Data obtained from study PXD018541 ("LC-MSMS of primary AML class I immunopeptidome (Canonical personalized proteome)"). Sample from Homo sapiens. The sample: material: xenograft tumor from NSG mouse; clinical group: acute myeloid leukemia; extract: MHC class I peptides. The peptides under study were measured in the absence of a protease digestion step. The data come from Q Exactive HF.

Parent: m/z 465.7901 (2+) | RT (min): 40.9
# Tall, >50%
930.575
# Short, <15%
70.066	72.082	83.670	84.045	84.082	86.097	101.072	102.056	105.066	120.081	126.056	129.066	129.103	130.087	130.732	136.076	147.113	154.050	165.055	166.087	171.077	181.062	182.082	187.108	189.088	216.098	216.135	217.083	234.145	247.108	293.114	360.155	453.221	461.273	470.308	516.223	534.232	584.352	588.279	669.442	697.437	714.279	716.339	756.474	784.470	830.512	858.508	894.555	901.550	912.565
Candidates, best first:
  SRLIGGISK (95%)
PTMs: none | Molecular formula: C40H75N13O12 | Monoisotopic mass: 929.5658 Da | Precursor mass error: -0.2 ppm | Explained intensity: 64% | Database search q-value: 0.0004 | Protein: Major facilitator superfamily domain-containing protein 10 (MFSD10, Q14728) | Neutral mass: 929.566 Da | Order taken from the database: S1-I4
What each peak is: 930.575 = p, 234.145 = y2, 669.442 = a7, 129.103 = y1-H2O, 697.437 = b7, 584.352 = b6, 147.113 = y1, 86.097 = imm L/I, 84.082 = imm K-NH3, 784.470 = b8, 216.135 = y2-H2O, 130.087 = y1-NH3, 461.273 = y5, 756.474 = a8, 470.308 = b4